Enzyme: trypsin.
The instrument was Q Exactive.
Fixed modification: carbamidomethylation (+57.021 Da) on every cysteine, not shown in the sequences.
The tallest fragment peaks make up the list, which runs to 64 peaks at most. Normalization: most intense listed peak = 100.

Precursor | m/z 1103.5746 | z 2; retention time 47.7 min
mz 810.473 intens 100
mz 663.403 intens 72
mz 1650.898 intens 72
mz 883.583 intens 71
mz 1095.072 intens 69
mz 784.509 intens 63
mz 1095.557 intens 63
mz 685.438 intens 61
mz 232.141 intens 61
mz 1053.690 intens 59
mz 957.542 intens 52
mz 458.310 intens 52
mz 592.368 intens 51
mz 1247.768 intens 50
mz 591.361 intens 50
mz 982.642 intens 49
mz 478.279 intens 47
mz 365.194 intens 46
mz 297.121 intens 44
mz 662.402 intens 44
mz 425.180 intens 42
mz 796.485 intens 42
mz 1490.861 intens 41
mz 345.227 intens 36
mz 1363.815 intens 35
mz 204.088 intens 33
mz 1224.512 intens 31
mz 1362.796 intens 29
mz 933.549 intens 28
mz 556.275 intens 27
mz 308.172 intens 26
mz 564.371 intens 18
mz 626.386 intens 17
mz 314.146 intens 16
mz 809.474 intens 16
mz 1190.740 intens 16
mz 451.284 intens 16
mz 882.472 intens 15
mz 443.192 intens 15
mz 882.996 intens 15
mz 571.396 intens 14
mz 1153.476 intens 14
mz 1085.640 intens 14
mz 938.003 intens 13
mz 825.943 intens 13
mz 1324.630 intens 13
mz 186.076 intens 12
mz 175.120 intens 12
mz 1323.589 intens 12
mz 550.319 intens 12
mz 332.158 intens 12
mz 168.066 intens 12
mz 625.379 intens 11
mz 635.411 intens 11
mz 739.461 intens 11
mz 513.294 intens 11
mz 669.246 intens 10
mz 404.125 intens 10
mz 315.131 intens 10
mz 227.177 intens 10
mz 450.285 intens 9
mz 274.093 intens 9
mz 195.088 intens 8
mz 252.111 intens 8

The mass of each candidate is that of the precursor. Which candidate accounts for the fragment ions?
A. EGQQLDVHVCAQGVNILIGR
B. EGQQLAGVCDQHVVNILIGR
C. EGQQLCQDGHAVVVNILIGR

C, sequence EGQQLCQDGHAVVVNILIGR. Counting the matched b and y ions gives 13 for A, 15 for B and 22 for C.

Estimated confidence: very high
Peak annotations: [(175.12, "y1"), (195.09, "int(GH)"), (227.18, "int(IL)"), (232.14, "y2"), (297.12, "b3-H2O"), (308.17, "int(HAV)"), (314.15, "int(GQQ)"), (315.13, "b3"), (345.23, "y3"), (365.19, "int(GHAV)"), (404.13, "int(CQD)"), (425.18, "b4-H2O"), (443.19, "b4"), (458.31, "y4"), (556.28, "b5"), (571.40, "y5"), (685.44, "y6"), (784.51, "y7"), (825.94, "y15²⁺"), (883.58, "y8"), (938.00, "y17-NH3²⁺"), (982.64, "y9"), (1053.69, "y10"), (1095.07, "precursor-NH3²⁺"), (1153.48, "b10"), (1190.74, "y11"), (1224.51, "b11"), (1247.77, "y12"), (1323.59, "b12"), (1362.80, "y13"), (1490.86, "y14"), (1650.90, "y15")]